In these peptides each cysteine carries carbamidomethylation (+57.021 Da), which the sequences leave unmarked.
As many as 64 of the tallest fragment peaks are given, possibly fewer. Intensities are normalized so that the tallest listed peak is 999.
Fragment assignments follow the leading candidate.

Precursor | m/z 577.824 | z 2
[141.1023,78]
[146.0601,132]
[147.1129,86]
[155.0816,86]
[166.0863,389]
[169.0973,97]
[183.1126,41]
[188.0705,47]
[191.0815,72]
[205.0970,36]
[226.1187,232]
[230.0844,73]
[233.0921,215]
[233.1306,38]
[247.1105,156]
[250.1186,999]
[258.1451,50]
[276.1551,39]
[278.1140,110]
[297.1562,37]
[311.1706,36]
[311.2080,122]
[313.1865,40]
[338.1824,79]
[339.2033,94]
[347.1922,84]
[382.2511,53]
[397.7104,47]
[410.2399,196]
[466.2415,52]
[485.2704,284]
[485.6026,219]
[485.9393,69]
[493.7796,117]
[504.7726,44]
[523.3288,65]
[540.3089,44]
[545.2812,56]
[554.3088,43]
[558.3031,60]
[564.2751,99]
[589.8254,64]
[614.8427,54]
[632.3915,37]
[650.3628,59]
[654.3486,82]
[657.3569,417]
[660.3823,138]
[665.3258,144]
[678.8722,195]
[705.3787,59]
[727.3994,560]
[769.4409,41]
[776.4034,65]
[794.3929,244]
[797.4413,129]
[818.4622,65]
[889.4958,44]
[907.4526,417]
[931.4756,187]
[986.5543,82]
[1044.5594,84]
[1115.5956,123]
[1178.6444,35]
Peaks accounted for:
| m/z | ion |
|---|---|
| 147.1129 | y1 |
| 705.3787 | y6 |
| 818.4622 | y7 |
| 889.4958 | y8 |
| 986.5543 | y9 |
| 493.7796 | y9++ |
| 169.0973 | b2 |
| 258.1451 | y2-NH3 |
| 485.2704 | y9-NH3++ |
| 141.1023 | a2 |
Rank 1: PAPALSIETQK
Certainty: likely
Could also be: n/a

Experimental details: The sample material stems from Bos taurus. Recorded for this sample: material: testes parenchyma. The proteins had been digested by trypsin. The fragmentation method was HCD, and the measurements were made on Q Exactive.